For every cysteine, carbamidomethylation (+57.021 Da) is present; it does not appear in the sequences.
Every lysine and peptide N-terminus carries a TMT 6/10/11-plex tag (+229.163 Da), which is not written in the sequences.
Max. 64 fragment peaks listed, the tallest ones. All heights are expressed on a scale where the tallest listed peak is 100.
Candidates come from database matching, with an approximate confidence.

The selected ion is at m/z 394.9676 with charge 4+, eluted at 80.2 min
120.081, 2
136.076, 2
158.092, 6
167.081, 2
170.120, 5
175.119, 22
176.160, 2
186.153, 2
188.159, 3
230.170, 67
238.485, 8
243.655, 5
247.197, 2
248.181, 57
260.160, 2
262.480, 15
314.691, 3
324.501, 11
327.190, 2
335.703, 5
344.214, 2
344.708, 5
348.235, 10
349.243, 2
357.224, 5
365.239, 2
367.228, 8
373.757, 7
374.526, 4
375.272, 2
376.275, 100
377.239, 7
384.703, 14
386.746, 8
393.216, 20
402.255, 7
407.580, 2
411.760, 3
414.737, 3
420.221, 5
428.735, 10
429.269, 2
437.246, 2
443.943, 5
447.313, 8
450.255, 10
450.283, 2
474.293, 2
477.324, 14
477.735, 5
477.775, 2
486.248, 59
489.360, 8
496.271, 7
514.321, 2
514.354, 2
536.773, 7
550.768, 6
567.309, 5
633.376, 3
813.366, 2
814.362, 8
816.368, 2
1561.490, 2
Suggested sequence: FHRDADETK
Certainty: 99%
Modifications: only the fixed ones; Elemental formula: C63[13C]8H111N17[15N]2O21; Calculated mass: 1575.8411 Da; Share of listed intensity explained: 56%; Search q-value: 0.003; Source protein: Spectrin alpha chain, non-erythrocytic 1 (SPTAN1, Q13813); Protein's organism: Homo sapiens
Labelled peaks:
376.275 → y_1
230.170 → cleaved tag
486.248 → b_6++
393.216 → b_4++
262.480 → b_4+++
384.703 → b_4-NH3++
477.324 → y_2
324.501 → b_6+++
428.735 → b_5++
377.239 → b_1
550.768 → b_7++
420.221 → b_5-NH3++
477.735 → b_6-NH3++
335.703 → b_3++
349.243 → a_1
327.190 → b_3-NH3++
120.081 → F immonium

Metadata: The sample originates from Homo sapiens. The sample: material: lung tissue; clinical group: never-smoker lung adenocarcinoma without EGFR or ALK alteration; extract: tryptic peptides, high-pH reversed-phase fraction, global proteome; fraction: 13. Protease used: trypsin. Which instrument and fragmentation? Q Exactive and HCD.